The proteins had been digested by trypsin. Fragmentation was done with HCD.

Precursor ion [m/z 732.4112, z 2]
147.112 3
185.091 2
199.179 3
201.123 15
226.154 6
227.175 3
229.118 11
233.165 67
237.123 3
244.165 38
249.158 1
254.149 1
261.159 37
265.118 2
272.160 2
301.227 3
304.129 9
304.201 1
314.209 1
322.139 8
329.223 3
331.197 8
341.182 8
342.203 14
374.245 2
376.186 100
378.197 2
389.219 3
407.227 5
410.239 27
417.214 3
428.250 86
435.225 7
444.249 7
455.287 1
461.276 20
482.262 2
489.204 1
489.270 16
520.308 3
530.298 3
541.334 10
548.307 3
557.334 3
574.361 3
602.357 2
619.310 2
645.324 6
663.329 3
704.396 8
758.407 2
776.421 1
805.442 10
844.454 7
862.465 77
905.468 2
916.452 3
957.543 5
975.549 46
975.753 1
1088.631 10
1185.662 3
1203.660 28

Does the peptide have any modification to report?
No modification to report.

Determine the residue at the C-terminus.
That is lysine (K).

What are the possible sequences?
FLDILGTYIPSPK (firm, 99%)

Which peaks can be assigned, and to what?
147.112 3 y1
185.091 2 internal PS
199.179 3 internal IL-CO
201.123 15 internal LD-CO
226.154 6 y2-H2O
227.175 3 internal IL
229.118 11 internal LD
233.165 67 a2
237.123 3 internal TY-CO
244.165 38 y2
249.158 1 ?
254.149 1 internal LGT-H2O
261.159 37 b2
265.118 2 internal TY
272.160 2 internal LGT
301.227 3 ?
304.129 9 internal GTY-H2O
304.201 1 ?
314.209 1 ?
322.139 8 internal GTY
329.223 3 ?
331.197 8 y3
341.182 8 ?
342.203 14 internal LDI
374.245 2 ?
376.186 100 b3
378.197 2 ?
389.219 3 ?
407.227 5 ?
410.239 27 y4-H2O
417.214 3 ?
428.250 86 y4
435.225 7 internal LGTY
444.249 7 ?
455.287 1 internal LDIL
461.276 20 a4
482.262 2 ?
489.204 1 ?
489.270 16 b4
520.308 3 ?
530.298 3 ?
541.334 10 y5
548.307 3 ?
557.334 3 ?
574.361 3 a5
602.357 2 b5
619.310 2 ?
645.324 6 ?
663.329 3 ?
704.396 8 y6
758.407 2 ?
776.421 1 ?
805.442 10 y7
844.454 7 y8-H2O
862.465 77 y8
905.468 2 b8-H2O
916.452 3 ?
957.543 5 y9-H2O
975.549 46 y9
975.753 1 ?
1088.631 10 y10
1185.662 3 ?
1203.660 28 y11

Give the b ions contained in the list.
b2, b3, b4 and b5.